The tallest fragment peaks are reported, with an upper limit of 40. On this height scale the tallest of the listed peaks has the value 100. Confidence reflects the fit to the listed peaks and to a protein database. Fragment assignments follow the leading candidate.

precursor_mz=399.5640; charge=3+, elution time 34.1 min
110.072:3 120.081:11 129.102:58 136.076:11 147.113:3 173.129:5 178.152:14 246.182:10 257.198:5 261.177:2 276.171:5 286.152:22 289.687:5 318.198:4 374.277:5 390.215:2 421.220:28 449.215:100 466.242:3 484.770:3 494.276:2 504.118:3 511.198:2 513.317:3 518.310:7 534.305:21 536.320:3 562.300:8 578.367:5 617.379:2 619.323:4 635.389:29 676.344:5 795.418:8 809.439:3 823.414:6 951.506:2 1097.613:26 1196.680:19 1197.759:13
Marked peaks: 246.182 y2 | 374.277 y3 | 261.177 y4++ | 578.367 y5 | 289.687 y5++ | 635.389 y6 | 318.198 y6++ | 286.152 b2 | 449.215 b3 | 562.300 b4 | 619.323 b5 | 676.344 b6 | 823.414 b7 | 951.506 b8 | 421.220 a3 | 534.305 a4 | 795.418 a7 | 1196.680 precursor | 257.198 internal-KK | 276.171 internal-FK | 390.215 internal-GGFK | 120.081 immonium F | 136.076 immonium Y
Proposed peptide: REYIGGFKKV
Conf.: 0.99
Other possibilities: none found
Modifications: none | Elemental formula: C56H89N15O14 | Monoisotopic mass: 1195.6713 Da | Mass error: -1.0 ppm | Share of listed intensity explained: 68% | Bonds covered: 7 of 9 | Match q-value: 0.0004 | Taxon: Homo sapiens | Precursor neutral mass: 1195.670 Da | Residues whose order the peaks leave open: R1-E2, K9-V10

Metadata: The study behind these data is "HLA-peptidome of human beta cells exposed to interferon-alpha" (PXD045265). Organism(s): Homo sapiens. Immunopeptidomics of the human ECN90 beta-cell line, resting or exposed to interferon-alpha, to see how the cytokine changes the HLA class I peptide repertoire. Only interferon-alpha-treated runs are present in this subset, with biological replicates split into odd and even HPLC fractions. Sample details: strain: ECN90 beta-cell line; material: pancreatic beta cells; treatment: interferon-alpha; fraction: even HPLC fractions pool. Protease: none. These spectra were measured on Q Exactive HF.